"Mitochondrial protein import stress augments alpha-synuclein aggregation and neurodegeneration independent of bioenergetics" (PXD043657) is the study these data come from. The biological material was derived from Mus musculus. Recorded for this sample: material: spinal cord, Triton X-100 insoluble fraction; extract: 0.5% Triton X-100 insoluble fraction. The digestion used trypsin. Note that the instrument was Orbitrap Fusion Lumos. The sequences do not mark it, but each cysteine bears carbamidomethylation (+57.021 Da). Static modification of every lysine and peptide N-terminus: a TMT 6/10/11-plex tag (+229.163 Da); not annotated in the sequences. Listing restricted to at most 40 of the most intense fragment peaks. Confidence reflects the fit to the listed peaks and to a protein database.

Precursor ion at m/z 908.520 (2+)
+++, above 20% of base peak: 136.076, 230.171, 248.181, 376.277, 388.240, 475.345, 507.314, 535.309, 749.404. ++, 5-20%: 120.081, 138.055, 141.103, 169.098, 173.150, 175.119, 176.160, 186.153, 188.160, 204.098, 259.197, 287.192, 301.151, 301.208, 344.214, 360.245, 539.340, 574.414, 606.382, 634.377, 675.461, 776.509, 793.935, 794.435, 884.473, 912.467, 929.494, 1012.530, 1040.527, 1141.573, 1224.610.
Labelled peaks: 376.277 [y(1)]; 475.345 [y(2)]; 574.414 [y(3)]; 675.461 [y(4)]; 776.509 [y(5)]; 287.192 [b(1)]; 388.240 [b(2)]; 535.309 [b(3)]; 634.377 [b(4)]; 749.404 [b(5)]; 912.467 [b(6)]; 1040.527 [b(7)]; 1141.573 [b(8)]; 1224.610 [b(9)-H2O]; 259.197 [a(1)]; 360.245 [a(2)]; 507.314 [a(3)]; 606.382 [a(4)]; 884.473 [a(6)]; 1012.530 [a(7)]; 120.081 [F immonium]; 136.076 [Y immonium]; 230.171 [tag ion]
Matches: {"GTFVDYQTTVVK": "99%"}
Modifications: only the fixed ones
Calculated monoisotopic mass: 1815.0184 Da
Intensity explained: 78%
Backbone bonds with an ion: 11 of 11
Organism: Mus musculus
Precursor neutral mass: 1815.025 Da
Residues the ladder does not order: none